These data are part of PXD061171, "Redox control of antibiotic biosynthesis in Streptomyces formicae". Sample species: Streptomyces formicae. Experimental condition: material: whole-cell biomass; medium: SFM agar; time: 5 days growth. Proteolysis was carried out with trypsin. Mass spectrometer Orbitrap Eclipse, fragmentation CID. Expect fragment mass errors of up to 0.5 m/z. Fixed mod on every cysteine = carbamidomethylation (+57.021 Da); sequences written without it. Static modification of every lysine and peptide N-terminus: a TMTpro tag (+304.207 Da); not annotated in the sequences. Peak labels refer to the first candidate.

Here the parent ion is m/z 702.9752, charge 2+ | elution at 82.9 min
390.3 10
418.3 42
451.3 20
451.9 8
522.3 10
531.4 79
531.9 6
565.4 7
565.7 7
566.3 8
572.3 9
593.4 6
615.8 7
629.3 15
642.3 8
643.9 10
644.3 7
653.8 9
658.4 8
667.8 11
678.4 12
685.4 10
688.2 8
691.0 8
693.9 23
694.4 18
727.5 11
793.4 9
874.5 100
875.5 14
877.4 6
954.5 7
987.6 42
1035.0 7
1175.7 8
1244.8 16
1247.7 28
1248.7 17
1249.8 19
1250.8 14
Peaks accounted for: 874.5 [y5]; 531.4 [b2]; 987.6 [y6]; 418.3 [b1]; 693.9 [precursor-H2O^2]; 451.3 [y1]; 875.5 [y5 M+1]; 678.4 [y3]; 727.5 [b4]; 390.3 [a1]; 565.4 [y2]; 954.5 [b6]
Match: IIPVLNK
Match confidence: very high, 99%
Next best: none close
Modified residues: only the fixed ones; Backbone bonds with an ion: 5 of 6; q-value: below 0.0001; Protein: Elongation factor 4 (lepA, A0A291Q854); Location: 145-151; Species: Streptomyces formicae; Precursor neutral mass: 1403.936 Da; Order not fixed by the main ion series: P3-V4